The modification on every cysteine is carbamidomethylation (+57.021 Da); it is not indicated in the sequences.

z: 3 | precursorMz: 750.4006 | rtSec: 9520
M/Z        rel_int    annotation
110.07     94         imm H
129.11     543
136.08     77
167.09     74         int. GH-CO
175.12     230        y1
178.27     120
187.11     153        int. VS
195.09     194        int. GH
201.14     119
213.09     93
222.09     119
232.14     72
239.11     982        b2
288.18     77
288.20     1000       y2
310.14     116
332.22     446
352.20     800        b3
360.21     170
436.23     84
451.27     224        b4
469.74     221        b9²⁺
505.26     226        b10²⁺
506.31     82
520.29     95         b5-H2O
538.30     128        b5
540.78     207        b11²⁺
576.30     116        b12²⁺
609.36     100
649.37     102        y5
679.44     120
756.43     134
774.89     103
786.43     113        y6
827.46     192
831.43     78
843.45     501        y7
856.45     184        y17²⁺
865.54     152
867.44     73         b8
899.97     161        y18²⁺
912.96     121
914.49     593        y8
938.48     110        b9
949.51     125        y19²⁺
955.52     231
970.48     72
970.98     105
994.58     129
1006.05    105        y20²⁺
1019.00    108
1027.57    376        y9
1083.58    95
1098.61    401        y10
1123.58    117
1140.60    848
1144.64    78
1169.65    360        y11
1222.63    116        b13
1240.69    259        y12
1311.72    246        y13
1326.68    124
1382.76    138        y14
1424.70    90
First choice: THLVSPTMAAAAAIAGHFVDIR, 99%
Molecular formula: C100H161N29O28S; Share of listed intensity explained: 63%; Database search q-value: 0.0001; Protein: 3-isopropylmalate dehydratase large subunit (leuC, Q2K376); Organism: Rhizobium etli; Stretches of unproven order: T1-H2, P6-M8, F18-D20

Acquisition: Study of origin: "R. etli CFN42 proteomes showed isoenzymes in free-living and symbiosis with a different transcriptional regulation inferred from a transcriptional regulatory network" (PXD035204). Species sampled: Rhizobium etli CFN 42. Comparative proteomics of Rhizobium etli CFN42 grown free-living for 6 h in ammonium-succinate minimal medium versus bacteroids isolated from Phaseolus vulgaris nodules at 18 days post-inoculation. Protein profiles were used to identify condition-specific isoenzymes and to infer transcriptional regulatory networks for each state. Sample conditions: strain: CFN42; material: free-living cells; setting: free-living culture; time: 6 h growth; medium: minimal medium with ammonium chloride and succinate. Enzyme used for proteolysis: trypsin. Spectra were acquired by HCD fragmentation; the instrument was LTQ.